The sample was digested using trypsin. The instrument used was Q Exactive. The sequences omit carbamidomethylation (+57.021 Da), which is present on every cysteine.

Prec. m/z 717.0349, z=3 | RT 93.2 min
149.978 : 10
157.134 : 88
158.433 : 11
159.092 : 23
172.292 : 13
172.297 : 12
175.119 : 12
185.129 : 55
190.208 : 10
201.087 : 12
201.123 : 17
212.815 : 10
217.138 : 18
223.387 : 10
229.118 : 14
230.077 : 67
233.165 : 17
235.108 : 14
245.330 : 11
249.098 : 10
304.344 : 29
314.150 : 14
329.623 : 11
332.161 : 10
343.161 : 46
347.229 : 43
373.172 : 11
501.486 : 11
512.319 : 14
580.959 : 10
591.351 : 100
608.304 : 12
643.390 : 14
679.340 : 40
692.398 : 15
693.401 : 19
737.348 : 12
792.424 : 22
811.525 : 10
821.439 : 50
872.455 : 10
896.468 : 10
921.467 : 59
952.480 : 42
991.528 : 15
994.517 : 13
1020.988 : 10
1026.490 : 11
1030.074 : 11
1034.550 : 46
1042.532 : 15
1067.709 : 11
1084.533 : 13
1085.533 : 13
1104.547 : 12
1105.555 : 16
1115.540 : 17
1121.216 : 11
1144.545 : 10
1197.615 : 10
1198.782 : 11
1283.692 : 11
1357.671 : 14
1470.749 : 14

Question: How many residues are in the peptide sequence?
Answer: Number of residues: 18.

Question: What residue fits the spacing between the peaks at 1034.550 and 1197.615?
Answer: gap=163.065; residue=tyrosine (Y); residue mass=163.063

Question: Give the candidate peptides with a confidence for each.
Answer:
  IAEVEHLELYMETPFSLK [confident]

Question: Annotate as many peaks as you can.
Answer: {"157.134": "a2+", "185.129": "b2+", "201.087": "internal AE", "201.123": "internal SL", "229.118": "internal EV", "235.108": "internal FS", "314.150": "internal PFS-H2O", "332.161": "internal PFS", "347.229": "y3+", "591.351": "y5+", "679.340": "b6+", "692.398": "y6+", "792.424": "b7+", "821.439": "y7+", "921.467": "b8+", "952.480": "y8+", "1034.550": "b9+", "1115.540": "y9+", "1197.615": "b10+", "1357.671": "y11+", "1470.749": "y12+"}

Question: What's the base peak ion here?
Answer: The ion at m/z 591.351 is y5+, corresponding to the last 5 residues (PFSLK), charge 1+.

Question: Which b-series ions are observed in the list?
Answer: b2, b6, b7, b8, b9 and b10.

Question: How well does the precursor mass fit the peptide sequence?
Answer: A theoretical m/z of 717.0344 puts the error at +0.7 ppm.